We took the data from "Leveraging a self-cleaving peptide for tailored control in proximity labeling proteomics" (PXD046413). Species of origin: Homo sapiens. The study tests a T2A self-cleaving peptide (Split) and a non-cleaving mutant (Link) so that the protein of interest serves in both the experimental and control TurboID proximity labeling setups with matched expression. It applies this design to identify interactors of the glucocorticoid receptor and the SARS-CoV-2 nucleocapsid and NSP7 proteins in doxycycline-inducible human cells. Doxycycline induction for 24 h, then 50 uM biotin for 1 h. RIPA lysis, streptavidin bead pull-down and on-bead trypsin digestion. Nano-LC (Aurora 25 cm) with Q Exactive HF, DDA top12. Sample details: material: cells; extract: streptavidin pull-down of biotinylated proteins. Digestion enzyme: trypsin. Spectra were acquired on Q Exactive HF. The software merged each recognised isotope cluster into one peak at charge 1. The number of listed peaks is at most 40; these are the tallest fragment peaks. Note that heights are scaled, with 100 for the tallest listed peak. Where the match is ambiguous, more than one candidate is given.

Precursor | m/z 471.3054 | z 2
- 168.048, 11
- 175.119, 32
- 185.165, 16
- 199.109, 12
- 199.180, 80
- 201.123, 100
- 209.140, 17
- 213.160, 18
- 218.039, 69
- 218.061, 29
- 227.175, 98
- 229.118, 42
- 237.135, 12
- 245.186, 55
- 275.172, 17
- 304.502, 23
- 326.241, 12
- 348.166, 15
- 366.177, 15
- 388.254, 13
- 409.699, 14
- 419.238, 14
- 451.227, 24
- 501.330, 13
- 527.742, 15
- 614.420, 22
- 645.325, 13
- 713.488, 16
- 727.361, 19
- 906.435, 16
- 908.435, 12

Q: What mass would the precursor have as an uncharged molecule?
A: 940.596 Da; that is (m/z − 1.00728) times 2.

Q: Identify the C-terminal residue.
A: Lysine, written K.

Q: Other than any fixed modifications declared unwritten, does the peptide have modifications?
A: None.

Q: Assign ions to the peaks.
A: 275.172 (y2+ +QK), 388.254 (y3+ +L), 501.330 (y4+ +L), 614.420 (y5+ +L), 713.488 (y6+ +V), 229.118 (b2+ +DL), 201.123 (a2+), 326.241 (internal-LVL)

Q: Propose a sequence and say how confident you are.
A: DLVLLLQK, very high

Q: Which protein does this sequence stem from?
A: PC-esterase domain-containing protein 1A (PCED1A, Q9H1Q7), residues 49 to 56 (other genes whose proteins hold it: 1).

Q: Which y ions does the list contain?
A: y2, y3, y4, y5 and y6.

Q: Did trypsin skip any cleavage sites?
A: None present.

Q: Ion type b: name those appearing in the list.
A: b2.